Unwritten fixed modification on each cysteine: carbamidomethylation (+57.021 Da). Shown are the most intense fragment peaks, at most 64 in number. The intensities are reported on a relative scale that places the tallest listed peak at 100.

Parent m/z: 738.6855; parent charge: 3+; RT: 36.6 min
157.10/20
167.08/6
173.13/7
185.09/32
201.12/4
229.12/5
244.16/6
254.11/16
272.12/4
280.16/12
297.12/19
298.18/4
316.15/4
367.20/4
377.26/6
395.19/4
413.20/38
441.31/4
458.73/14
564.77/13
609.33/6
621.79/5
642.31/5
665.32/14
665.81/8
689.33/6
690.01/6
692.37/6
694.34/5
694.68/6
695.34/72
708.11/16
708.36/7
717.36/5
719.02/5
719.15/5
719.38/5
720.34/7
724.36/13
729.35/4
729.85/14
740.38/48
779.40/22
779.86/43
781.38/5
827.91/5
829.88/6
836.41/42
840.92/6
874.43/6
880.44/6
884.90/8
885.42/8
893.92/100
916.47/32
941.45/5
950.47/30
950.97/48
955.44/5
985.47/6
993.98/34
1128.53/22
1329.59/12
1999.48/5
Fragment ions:
  692.37 y6
  779.40 y7 +S
  916.47 y8 +H
  458.73 y8^2+
  1128.53 y10 +PD
  564.77 y10^2+
  621.79 y11^2+ +N
  1329.59 y12 +S
  665.32 y12^2+
  729.35 y13^2+ +Q
  779.86 y14^2+ +T
  836.41 y15^2+ +L
  893.92 y16^2+ +D
  950.47 y17^2+ +I
  993.98 y18^2+ +S
  695.34 y19^3+ +P
  885.42 b8
  720.34 y13-H2O^2+
  827.91 y15-NH3^2+
  884.90 y16-H2O^2+
  941.45 y17-H2O^2+
  985.47 y18-NH3^2+
  297.12 b3-H2O
  955.44 b9-NH3
  157.10 internal PS-CO
  167.08 internal PS-H2O
  173.13 internal SI-CO
  185.09 internal PS
  201.12 internal SI
  229.12 internal ID
  280.16 internal PSI-H2O
  298.18 internal PSI
  316.15 internal SID
  413.20 internal PSID
  950.97 y17^2+ M+1
Top hit: [Carbamyl]-SPSIDLTQSNPDHSSSRSQK
Reliability: high
PTMs: carbamylation on the N-terminus; Calculated monoisotopic mass: 2213.0309 Da; Precursor error: +1.7 ppm; Intensity explained: 75%; Species: Homo sapiens; Residues the ladder does not order: P11-D12, S15-K20

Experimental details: This sample is of Homo sapiens origin. Recorded for this sample: strain: U2OS; treatment: hydroxyurea; time: 2 h; extract: His10-SUMO-2 conjugate purification (denaturing). Cleavage enzyme: trypsin. Note that fragmentation was by HCD.